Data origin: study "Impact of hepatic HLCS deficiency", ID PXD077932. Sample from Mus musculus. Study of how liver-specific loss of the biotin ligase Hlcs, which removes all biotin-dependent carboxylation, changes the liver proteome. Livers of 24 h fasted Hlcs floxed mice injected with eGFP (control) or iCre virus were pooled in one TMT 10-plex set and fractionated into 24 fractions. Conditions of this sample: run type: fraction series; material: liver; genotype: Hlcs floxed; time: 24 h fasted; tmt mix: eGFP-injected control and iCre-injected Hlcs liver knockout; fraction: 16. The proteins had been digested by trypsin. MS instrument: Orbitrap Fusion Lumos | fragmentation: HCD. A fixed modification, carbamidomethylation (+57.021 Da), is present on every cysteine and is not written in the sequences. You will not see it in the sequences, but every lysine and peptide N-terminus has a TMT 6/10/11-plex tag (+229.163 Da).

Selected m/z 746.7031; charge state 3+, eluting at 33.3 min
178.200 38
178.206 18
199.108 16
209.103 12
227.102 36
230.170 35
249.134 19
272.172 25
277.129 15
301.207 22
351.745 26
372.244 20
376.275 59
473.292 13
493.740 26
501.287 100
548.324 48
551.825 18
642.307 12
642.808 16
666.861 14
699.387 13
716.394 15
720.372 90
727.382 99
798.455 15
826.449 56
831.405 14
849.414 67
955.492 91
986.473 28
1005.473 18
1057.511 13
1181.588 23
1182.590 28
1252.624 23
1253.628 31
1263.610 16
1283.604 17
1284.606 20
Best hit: AAEPEVEPEAHEGDGDK, 99%
Modifications: only the fixed ones
Formula: C89[13C]8H150N22[15N]2O36
Theoretical neutral mass: 2237.0854 Da
Matched intensity: 82%
Bond coverage: 12 of 16
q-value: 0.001
Source protein: Hepatoma-derived growth factor (Hdgf, P51859)
Species: Mus musculus
Cleavage: one end was not made by the enzyme
Order not shown by the fragments: P4-E5, P8-E9, G13-D14, G15-D16
Assigned peaks: 199.108 is internal EP-CO | 209.103 is internal AH | 227.102 is internal EP | 230.170 is cleaved tag | 301.207 is b1 | 372.244 is b2 | 376.275 is y1 | 473.292 is a3 | 493.740 is y7^2 | 501.287 is b3 | 548.324 is y3 | 642.307 is y10^2 | 642.808 is y10^2 13C | 699.387 is a5 | 720.372 is y5 | 727.382 is b5 | 798.455 is a6 | 826.449 is b6 | 831.405 is y6-H2O | 849.414 is y6 | 955.492 is b7 | 986.473 is y7 | 1057.511 is y8 | 1181.588 is b9 | 1182.590 is b9 13C | 1252.624 is b10 | 1253.628 is b10 13C | 1283.604 is y10 | 1284.606 is y10 13C